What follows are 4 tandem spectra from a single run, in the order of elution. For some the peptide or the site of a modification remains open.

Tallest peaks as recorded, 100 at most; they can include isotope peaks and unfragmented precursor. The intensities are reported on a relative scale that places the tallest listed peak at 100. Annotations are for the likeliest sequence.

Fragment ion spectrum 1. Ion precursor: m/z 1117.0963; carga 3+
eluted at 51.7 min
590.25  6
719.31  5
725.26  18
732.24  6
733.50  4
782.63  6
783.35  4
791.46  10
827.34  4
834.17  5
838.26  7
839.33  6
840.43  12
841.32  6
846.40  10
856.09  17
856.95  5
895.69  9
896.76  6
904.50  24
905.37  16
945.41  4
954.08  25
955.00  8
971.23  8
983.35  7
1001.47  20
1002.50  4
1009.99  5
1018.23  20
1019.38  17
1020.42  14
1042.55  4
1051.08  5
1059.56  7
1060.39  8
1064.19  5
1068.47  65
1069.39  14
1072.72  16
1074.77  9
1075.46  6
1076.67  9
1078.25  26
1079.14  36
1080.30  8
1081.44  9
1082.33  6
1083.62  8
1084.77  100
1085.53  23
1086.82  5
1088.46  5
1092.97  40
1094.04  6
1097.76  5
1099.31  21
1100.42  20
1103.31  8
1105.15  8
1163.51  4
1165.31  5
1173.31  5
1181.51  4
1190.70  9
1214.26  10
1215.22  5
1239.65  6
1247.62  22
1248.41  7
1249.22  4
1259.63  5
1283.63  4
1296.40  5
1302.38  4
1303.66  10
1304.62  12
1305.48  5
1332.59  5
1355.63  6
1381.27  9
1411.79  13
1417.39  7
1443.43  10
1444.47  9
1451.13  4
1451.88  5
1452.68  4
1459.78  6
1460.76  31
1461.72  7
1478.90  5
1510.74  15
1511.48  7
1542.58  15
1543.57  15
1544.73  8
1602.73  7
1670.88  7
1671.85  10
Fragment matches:
ion	m/z
y5	590.25
y6 +E	719.31
y7 +D	834.17
y10 +GS[Phospho]D	1173.31
y11 +E	1302.38
y12 +D	1417.39
y14 2+ +DM[Oxidation]	840.43
y15 2+ +Q	904.50
y18 2+ +TQV	1068.47
y21 2+ +DQD	1247.62
y22 2+ +L	1303.66
y24 2+ +SQ	1411.79
y26 2+ +TP	1510.74
b8	856.09
b9 +D	971.23
b10 +Q	1099.31
b11 +D	1214.26
b13 +TQ	1443.43
b14 +V	1542.58
y14-H3PO4 2+	791.46
b7-H2O	725.26
b8-H2O	838.26
b10-H2O	1081.44
b26-H3PO4 2+	1460.76
y9-H3PO4 or y17 2+	1018.23
parent-H3PO4 3+	1084.77
b8 iso1	856.95
b11 iso1	1215.22
b13 iso1	1444.47
b14 iso1	1543.57
Possible sequences:
#1 AEETPSQLDQDTQVQDM[Oxidation]DEGS[Phospho]DDEEEGQK (prob. 99%)
Monoisotopic mass: 3348.2621 Da
Taxon: Mus musculus

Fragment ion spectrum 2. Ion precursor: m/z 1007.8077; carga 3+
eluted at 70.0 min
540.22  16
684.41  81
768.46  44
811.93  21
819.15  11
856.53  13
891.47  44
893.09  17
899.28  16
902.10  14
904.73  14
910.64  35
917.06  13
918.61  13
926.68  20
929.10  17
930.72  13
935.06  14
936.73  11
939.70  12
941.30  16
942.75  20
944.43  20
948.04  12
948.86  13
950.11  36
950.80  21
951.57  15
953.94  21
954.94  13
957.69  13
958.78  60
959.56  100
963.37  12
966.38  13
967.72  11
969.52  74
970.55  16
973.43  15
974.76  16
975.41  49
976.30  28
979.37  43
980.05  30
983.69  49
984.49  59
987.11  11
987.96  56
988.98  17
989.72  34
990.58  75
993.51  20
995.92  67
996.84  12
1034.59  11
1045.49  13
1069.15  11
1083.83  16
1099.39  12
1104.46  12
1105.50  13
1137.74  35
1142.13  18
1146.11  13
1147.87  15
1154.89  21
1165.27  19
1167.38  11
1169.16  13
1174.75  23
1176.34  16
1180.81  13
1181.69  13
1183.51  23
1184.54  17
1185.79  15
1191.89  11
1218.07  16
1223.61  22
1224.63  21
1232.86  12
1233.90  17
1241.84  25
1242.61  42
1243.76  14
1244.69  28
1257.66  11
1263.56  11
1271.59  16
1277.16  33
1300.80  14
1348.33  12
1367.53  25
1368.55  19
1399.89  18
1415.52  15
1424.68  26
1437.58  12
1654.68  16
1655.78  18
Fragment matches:
ion	m/z
y7	891.47
y11	1367.53
y11 2+	684.41
y13 2+ +PA	768.46
y14 2+ +S	811.93
y20 2+	1083.83
y21 2+ +Y	1165.27
b8	856.53
b12-H2O	1223.61
parent-H3PO4 3+	975.41
b12-H2O iso1	1224.63
y11 iso1	1368.55
Possible sequences:
#1 LLTPNPGYGTQVGTSPAPTT[Phospho]PTEEEDLR (prob. 70%)
#2 LLTPNPGYGTQVGTSPAPT[Phospho]TPTEEEDLR (prob. 15%)
#3 something unlisted (prob. 15%)
The fragments leave the site open.
Taxon: Mus musculus

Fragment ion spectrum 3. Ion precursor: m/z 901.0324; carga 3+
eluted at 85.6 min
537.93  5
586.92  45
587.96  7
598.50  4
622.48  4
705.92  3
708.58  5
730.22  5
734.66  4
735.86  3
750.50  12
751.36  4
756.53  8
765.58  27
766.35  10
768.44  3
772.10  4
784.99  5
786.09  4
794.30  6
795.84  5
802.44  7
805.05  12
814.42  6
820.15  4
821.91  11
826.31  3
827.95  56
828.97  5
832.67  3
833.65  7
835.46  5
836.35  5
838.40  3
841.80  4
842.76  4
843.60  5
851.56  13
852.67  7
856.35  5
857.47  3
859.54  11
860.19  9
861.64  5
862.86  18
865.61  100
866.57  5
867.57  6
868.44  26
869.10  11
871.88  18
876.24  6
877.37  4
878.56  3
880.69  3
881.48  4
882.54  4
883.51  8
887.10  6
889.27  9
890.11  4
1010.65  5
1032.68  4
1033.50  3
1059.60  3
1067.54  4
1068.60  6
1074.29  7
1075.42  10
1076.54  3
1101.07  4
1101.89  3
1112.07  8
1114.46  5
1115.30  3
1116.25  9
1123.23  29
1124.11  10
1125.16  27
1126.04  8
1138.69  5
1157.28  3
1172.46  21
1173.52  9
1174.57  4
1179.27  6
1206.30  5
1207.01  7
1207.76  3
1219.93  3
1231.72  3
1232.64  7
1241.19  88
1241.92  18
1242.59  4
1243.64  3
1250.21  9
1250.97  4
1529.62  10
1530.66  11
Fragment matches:
ion	m/z
y10	1114.46
b20 2+	1125.16
b22 2+ +YS	1250.21
b22-H2O 2+	1241.19
parent-H3PO4 3+	868.44
y10 iso1	1115.30
Possible sequences:
#1 DKEET[Phospho]EGNESSEATS[Phospho]PVNAIYSLA (prob. 35%)
#2 DKEETEGNES[Phospho]SEATS[Phospho]PVNAIYSLA (prob. 25%)
#3 DKEETEGNESS[Phospho]EATS[Phospho]PVNAIYSLA (prob. 25%)
The fragments leave the site open.
Taxon: Mus musculus

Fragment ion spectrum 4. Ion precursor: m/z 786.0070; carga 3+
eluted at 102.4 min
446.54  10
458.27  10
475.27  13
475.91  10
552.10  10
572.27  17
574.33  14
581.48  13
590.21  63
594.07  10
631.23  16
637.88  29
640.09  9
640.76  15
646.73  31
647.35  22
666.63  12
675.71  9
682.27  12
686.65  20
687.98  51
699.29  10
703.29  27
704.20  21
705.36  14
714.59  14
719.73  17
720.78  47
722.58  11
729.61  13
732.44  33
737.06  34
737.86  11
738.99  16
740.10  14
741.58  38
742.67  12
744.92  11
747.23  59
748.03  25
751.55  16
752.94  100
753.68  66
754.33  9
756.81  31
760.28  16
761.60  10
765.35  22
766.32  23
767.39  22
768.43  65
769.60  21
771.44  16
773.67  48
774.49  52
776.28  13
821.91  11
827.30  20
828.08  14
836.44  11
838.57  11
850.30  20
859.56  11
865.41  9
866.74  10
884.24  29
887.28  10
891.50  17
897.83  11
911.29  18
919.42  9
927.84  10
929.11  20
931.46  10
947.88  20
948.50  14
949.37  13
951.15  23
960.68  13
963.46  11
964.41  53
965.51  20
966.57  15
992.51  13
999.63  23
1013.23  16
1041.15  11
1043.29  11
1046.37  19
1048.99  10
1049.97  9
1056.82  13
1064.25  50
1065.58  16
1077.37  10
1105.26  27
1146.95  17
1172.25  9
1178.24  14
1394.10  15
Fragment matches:
ion	m/z
y4	475.27
y5 +D	590.21
y6 +L	703.29
y7 +F	850.30
y8 +N	964.41
y11 2+ +NTL	646.73
b8	951.15
b9 +I	1064.25
b14 2+	827.30
b12-H2O 2+	687.98
b18-H3PO4 2+	992.51
parent-H3PO4 3+	752.94
y8 iso1	965.51
Possible sequences:
#1 SASS[Phospho]S[Phospho]EELINTLNFLDEAQK (prob. 25%)
#2 SAS[Phospho]SS[Phospho]EELINTLNFLDEAQK (prob. 20%)
#3 SAS[Phospho]S[Phospho]SEELINTLNFLDEAQK (prob. 20%)
#4 S[Phospho]ASSS[Phospho]EELINTLNFLDEAQK (prob. 10%)
#5 something unlisted (prob. 25%)
The fragments leave the site open.

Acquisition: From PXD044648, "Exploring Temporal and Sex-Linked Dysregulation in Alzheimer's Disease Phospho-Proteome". Sample organism: Mus musculus. The protease used was trypsin. Measured on LTQ Orbitrap Elite (CID). Low-resolution MS/MS; allow 0.5 m/z on fragment masses.